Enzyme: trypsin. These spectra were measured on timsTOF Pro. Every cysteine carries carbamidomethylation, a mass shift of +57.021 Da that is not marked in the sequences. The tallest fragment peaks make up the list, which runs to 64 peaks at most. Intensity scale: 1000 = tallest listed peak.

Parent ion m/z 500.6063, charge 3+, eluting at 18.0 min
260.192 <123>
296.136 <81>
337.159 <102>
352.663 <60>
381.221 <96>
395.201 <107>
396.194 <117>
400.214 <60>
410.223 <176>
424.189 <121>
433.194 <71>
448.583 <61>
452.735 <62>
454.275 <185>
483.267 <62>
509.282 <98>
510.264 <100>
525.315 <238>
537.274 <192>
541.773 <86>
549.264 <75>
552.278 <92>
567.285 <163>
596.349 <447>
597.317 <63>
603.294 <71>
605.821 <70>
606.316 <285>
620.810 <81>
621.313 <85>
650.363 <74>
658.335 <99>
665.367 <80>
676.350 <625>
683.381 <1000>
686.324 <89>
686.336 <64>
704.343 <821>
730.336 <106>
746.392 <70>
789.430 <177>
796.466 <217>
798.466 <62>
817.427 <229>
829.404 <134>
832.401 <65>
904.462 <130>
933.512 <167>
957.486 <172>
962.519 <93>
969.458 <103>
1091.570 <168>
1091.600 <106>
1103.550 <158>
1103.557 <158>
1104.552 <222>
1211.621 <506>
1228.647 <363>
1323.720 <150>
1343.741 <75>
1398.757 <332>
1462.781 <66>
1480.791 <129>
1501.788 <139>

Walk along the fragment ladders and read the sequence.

Since the precursor at m/z 500.6063 has charge 3+, its neutral mass is 1498.797 Da.

y ladder as read from the C-terminus, with water plus a proton (19.018) as the base:
y2 260.192: +241.174 = possibly K + L/I (order not shown)
y4 454.275: +194.083 = possibly G + H (order not shown)
y5 525.315: +71.040 = A
y6 596.349: +71.034 = A
y7 683.381: +87.032 = S
y8 796.466: +113.085 = L/I
y9 933.512: +137.046 = H
y11 1091.600: +158.088 = possibly A + S, or G + T (order not shown)
y12 1228.647: +137.047 = H
y14 1398.757: +170.110 = possibly A + V, or G + L/I (order not shown)
From the last y ion to the whole peptide (MH+): 101.05 = T

b-ion series, N-terminus onward, starting at 1.007 (a proton):
b? 510.264: +509.257 = residues left unassigned
b? 567.285: +57.021 = G
b? 704.343: +137.058 = H
b? 817.427: +113.084 = L/I
b? 904.462: +87.035 = S
b? 1103.557: +199.095 = possibly A + Q (order not shown)
Last b ion to whole peptide (MH+, less water): 378.24 = residues left unassigned

From b 510.264, y 1091.600 and the neutral mass: 101.05 = T
From b 1103.557, y 454.275 and the neutral mass: 57.02 = G
From b 1103.557, y 260.192 and the neutral mass: 137.06 = H

These steps get as far as T<170.110>HTGHLSAAGH<241.174>, leaving the gaps open. Mass does not tell L from I, so L stands for either.

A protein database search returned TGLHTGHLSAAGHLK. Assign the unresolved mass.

GL accounts for the 170.110 gap (calc. 170.106).
LK accounts for the 241.174 gap (calc. 241.179).
Calculated mass 1498.800 Da; observed 1498.797 Da.

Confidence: confident
Marked peaks: y2 260.192, int. HTG 296.136, int. AAGH 337.159, int. GHLS 395.201, b8-18^2 400.214, y12^3 410.223, int. HTGH 433.194, b9^2 452.735, y4 454.275, b5 510.264, y5 525.315, b12^2 552.278, b6 567.285, y6 596.349, y12-18^2 605.821, y12-17^2 606.316, b13^2 620.810, b13^2+i 621.313, y7-18 665.367, a7 676.350, y7 683.381, b7-18 686.336, b7 704.343, a8 789.430, y8 796.466, b8 817.427, b9 904.462, y9 933.512, b10-18 957.486, y11 1091.600, b12 1103.557, y12-17 1211.621, y12 1228.647, y13-18 1323.720, y14 1398.757